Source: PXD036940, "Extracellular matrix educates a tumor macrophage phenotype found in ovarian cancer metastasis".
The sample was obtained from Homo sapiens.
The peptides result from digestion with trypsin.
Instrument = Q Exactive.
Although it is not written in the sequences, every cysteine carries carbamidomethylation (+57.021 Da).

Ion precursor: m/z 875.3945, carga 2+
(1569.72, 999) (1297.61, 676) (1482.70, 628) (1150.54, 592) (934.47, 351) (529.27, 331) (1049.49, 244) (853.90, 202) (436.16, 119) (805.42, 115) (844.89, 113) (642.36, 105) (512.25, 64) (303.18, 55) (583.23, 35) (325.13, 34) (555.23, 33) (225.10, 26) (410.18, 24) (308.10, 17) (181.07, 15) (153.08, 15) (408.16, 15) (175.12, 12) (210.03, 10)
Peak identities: 175.12 = y1, 303.18 = y2, 529.27 = y4, 642.36 = y5, 805.42 = y6, 934.47 = y7, 1049.49 = y8, 1150.54 = y9, 1297.61 = y10, 1482.70 = y12, 1569.72 = y13, 181.07 = b1, 325.13 = b3, 512.25 = y4-NH3, 436.16 = b4-NH3, 583.23 = b5-NH3, 153.08 = a1
ID: [Carbamyl]-HSGQFTDEYLPEQR (good)
Molecular formula: C75H108N22O27
Theoretical neutral mass: 1748.7754 Da
Precursor mass error: -0.6 ppm
Matched intensity: 91%
Bonds covered: 12 of 13
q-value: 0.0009
Source protein: Nidogen-2 (NID2, Q14112)
Residues: 1344-1357
Neutral mass: 1748.774 Da
Residues whose order the peaks leave open: P11-E12